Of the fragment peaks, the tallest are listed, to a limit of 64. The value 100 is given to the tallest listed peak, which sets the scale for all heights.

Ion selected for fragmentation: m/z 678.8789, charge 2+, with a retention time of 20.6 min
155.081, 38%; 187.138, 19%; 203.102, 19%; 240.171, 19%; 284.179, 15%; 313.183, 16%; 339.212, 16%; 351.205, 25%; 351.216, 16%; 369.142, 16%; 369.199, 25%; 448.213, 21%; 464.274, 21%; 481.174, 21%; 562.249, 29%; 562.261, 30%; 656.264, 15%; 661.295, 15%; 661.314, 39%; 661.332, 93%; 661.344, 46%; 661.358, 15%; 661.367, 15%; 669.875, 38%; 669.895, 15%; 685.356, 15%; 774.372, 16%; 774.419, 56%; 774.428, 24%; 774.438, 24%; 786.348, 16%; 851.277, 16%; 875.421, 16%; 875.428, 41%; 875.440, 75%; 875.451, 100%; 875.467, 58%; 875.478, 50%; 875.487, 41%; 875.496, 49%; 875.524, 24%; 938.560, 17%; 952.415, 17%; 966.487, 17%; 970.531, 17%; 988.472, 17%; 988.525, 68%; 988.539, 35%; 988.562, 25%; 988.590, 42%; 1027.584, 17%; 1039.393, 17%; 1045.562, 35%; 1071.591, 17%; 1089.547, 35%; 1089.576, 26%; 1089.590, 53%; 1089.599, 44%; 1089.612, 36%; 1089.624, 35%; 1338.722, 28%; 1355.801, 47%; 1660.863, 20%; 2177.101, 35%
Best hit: GPITITIVNRDGT
How sure: very high, 99%
Other candidates: nothing close
Mods: none
Molecular formula: C58H101N17O20
Intensity explained: 29%
Protein: CD44 antigen (CD44, P16070)
Protein positions: 141-153
Taxon: Homo sapiens
Neutral mass: 1355.743 Da
Stretches of unproven order: G1-P2, R10-T13
Peak assignments: y8 = 875.45, y6 = 661.33, y7 = 774.42, y10 = 1089.59, precursor-H2O++ = 669.88, b2 = 155.08, y9 = 988.54, y5 = 562.26, b4-H2O = 351.21, b5-H2O = 464.27, y4 = 448.21, a3 = 240.17, y10-H2O = 1071.59, y9-H2O = 970.53

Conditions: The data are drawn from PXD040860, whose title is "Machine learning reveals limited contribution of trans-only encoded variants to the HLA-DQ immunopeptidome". Source species: Homo sapiens. The analysis was done without digesting the sample with a protease. Acquisition was done on TripleTOF 5600.